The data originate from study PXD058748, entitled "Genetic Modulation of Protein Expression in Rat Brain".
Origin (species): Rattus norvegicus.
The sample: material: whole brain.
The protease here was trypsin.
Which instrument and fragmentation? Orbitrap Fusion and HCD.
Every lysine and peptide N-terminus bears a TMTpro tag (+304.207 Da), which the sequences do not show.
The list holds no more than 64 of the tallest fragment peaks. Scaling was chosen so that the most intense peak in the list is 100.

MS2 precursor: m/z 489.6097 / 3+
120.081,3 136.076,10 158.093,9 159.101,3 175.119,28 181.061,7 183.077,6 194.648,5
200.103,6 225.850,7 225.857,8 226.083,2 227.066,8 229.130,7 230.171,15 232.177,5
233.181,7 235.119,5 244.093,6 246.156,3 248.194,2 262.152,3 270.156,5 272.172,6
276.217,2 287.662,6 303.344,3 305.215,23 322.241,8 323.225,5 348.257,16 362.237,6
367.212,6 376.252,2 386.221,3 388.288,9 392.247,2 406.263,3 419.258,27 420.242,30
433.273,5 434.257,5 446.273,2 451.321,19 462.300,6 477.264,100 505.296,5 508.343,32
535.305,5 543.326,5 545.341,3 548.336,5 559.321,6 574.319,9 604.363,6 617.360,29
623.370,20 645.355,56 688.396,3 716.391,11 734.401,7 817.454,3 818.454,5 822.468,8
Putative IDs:
1. DGPAAQDGK, 99%
Modified residues: only the fixed ones
Theoretical neutral mass: 1465.8022 Da
Mass error: +3.5 ppm
Matched intensity: 55%
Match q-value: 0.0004
Precursor neutral mass: 1465.807 Da
Order not shown by the fragments: none
Identified fragments: 200.103 = int AQ, 244.093 = int QD, 305.215 = cleaved tag, 367.212 = y(4)-H2O++, 392.247 = a(1), 420.242 = b(1), 451.321 = y(1), 477.264 = b(2), 508.343 = y(2), 574.319 = b(3), 617.360 = a(4), 623.370 = y(3), 645.355 = b(4), 688.396 = a(5), 716.391 = b(5), 734.401 = y(4)-NH3, 822.468 = y(5)